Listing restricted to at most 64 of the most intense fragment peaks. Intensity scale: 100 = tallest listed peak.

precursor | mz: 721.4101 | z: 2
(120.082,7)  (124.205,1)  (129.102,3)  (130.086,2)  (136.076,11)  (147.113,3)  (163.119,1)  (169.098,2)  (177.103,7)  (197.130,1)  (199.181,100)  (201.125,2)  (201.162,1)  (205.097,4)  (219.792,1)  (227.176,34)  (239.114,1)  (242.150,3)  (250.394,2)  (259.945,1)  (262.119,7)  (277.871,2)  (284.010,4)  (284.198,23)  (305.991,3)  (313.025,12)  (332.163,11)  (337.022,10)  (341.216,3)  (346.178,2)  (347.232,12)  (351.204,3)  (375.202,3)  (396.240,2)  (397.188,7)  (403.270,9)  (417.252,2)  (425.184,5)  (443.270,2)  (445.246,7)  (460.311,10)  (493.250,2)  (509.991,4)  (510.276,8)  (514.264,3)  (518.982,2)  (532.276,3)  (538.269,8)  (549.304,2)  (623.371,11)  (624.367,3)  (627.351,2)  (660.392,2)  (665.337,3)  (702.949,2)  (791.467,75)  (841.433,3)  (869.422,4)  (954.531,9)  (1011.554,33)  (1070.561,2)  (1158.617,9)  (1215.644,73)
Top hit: LIGFGYPAYISIK, 99%
Modified residues: none
Share of listed intensity explained: 79%
Organism: Homo sapiens
Observed mass: 1440.806 Da
Order not fixed by the main ion series: P7-A8, S11-I12
Peak labels:
147.113,y1
347.232,y3
460.311,y4
623.371,y5
791.467,y7
396.240,y7++
954.531,y8
1011.554,y9
1158.617,y10
1215.644,y11
227.176,b2
284.198,b3
129.102,y1-H2O
130.086,y1-NH3
199.181,a2
169.098,internal PA
177.103,internal GF-CO
201.125,internal IS
205.097,internal GF
262.119,internal GFG
332.163,internal YPA
375.202,internal IGFG
425.184,internal GFGY
445.246,internal PAYI
532.276,internal PAYIS
120.082,immonium F
136.076,immonium Y

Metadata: The sample material stems from Homo sapiens. The spectra were recorded with HCD fragmentation.